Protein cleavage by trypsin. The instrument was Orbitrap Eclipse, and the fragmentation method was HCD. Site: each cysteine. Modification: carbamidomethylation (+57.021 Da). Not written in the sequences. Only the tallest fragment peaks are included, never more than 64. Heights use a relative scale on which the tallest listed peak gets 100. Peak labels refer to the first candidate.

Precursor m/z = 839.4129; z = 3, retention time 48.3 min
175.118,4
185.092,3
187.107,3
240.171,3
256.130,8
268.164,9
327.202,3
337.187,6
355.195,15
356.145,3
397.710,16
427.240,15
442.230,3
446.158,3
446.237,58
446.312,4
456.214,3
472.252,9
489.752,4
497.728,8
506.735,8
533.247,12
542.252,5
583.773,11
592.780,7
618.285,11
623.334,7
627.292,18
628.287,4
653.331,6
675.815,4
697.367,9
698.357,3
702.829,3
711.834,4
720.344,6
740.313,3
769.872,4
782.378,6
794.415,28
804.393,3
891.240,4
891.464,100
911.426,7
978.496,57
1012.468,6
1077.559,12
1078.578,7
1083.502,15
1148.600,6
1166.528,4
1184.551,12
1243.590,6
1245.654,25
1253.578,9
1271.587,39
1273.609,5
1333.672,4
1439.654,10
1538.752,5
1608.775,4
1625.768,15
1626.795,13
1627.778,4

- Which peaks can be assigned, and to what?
  - 175.118: y1
- 472.252: y4
- 697.367: y6
- 794.415: y7
- 397.710: y7^2
- 891.464: y8
- 446.237: y8^2
- 978.496: y9
- 489.752: y9^2
- 1077.559: y10
- 1148.600: y11
- 1245.654: y12
- 623.334: y12^2
- 427.240: b4
- 653.331: b6
- 782.378: b7
- 911.426: b8
- 456.214: b8^2
- 1012.468: b9
- 506.735: b9^2
- 1083.502: b10
- 542.252: b10^2
- 1184.551: b11
- 592.780: b11^2
- 1271.587: b12
- 1439.654: b14
- 720.344: b14^2
- 1538.752: b15
- 769.872: b15^2
- 1625.768: b16
- 497.728: b9-H2O^2
- 533.247: b10-H2O^2
- 1166.528: b11-H2O
- 583.773: b11-H2O^2
- 1253.578: b12-H2O
- 627.292: b12-H2O^2
- 675.815: b13-H2O^2
- 711.834: b14-NH3^2
- 804.393: b16-H2O^2
- 1243.590: a12
- 185.092: int(SP)
- 187.107: int(VS)
- 256.130: int(SPA)
- 268.164: int(PAV)
- 355.195: int(SPAV)
- 356.145: int(PEE)

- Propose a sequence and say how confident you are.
  RAAQPEEETATSPAVSPPPQPAER
Estimated confidence: 99%
Not ruled out: none in contention

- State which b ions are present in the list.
  b4, b6, b7, b8, b9, b10, b11, b12, b14, b15 and b16.

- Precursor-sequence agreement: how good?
  The deviation from the calculated m/z of 839.4174 is -5.3 ppm.

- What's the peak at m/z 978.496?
  m/z 978.496 is due to y9, that is, the last 9 residues (SPPPQPAER), charge 1+.

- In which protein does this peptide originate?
  Eukaryotic translation initiation factor 3 subunit B (Eif3b, A0A3L7HQ14), residues 62 to 85.